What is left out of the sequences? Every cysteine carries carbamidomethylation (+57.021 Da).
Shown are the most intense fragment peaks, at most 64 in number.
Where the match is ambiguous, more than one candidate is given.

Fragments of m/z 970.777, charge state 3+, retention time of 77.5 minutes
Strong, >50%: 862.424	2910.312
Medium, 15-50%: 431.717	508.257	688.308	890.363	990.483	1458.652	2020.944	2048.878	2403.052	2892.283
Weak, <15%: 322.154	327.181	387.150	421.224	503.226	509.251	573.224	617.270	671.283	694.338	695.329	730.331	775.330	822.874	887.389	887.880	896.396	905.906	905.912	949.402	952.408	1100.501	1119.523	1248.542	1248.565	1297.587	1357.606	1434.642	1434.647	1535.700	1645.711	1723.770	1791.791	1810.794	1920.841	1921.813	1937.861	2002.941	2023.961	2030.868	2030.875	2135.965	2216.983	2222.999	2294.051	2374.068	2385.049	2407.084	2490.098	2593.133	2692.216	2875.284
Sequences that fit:
1. SMVNANASDPLSSTTWEEQPAWSVM[Oxidation]R (99%)
Modifications: oxidation on M25
Elemental formula: C123H188N34O44S2
Theoretical neutral mass: 2909.2960 Da
Intensity explained: 81%
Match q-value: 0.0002
Precursor neutral mass: 2909.309 Da
Ion assignments: y2 322.15, internal-EEQ 387.15, y3 421.22, y7++ 431.72, b5 503.23, y4 508.26, b6 617.27, b7-NH3 671.28, b7 688.31, y5 694.34, b8 775.33, y7 862.42, b9 890.36, y15++ 905.91, y8 990.48, b11 1100.50, y9 1119.52, y10 1248.57, b14-H2O 1357.61, y11 1434.65, b15-H2O 1458.65, y12 1535.70, b16-NH3 1645.71, y14 1723.77, b17 1791.79, y15 1810.79, b18 1920.84, y17-H2O 2002.94, y17 2020.94, b19-H2O 2030.88, b19 2048.88, y18 2135.97, b21 2216.98, y19 2223.00, y20 2294.05, b22-H2O 2385.05, b22 2403.05, b23 2490.10, y23 2593.13, y24 2692.22, p 2910.31

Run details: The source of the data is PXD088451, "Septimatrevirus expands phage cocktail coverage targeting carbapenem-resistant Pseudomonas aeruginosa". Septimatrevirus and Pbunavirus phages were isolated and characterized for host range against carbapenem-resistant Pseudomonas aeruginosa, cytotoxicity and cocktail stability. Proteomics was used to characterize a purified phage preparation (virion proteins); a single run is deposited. Enzymatic digestion was performed using trypsin. The instrument in this experiment was timsTOF HT.